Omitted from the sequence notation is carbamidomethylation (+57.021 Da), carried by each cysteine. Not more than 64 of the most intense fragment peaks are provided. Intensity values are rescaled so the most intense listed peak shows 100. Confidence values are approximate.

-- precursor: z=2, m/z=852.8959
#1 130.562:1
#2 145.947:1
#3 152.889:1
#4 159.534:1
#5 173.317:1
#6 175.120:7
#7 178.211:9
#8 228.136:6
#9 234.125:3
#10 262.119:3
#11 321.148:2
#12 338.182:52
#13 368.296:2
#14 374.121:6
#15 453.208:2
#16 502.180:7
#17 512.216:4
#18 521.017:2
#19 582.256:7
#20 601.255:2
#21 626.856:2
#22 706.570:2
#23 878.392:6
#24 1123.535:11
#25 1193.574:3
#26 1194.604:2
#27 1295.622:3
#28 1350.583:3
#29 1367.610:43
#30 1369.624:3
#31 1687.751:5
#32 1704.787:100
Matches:
- NFIDVGAGVIDEDYR plus a sodium ion in place of a proton (+21.982 Da), site not determined, weak
Assignments: y1 = 175.120 | int(VGA) = 228.136 | a2 = 234.125 | b2 = 262.119 | y2 = 338.182 | y3 = 453.208 | b4 = 512.216 | y4 = 582.256 | b9-NH3 = 878.392 | b11 = 1123.535 | y11 = 1193.574 | b13-NH3 = 1350.583 | b13 = 1367.610 | precursor = 1704.787

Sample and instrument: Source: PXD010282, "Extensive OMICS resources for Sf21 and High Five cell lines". The study's record names Spodoptera frugiperda and Trichoplusia ni. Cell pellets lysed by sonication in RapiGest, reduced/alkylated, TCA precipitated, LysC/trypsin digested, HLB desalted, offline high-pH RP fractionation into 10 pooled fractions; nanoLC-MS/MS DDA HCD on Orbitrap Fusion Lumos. Conditions of this sample: strain: High Five; material: cells; extract: tryptic peptides, high pH reversed-phase prefractionated; method: MaxQuant Andromeda peak list, HCD FTMS. The digest was prepared with trypsin. Charge deconvolution was applied to those fragments whose charge was readable.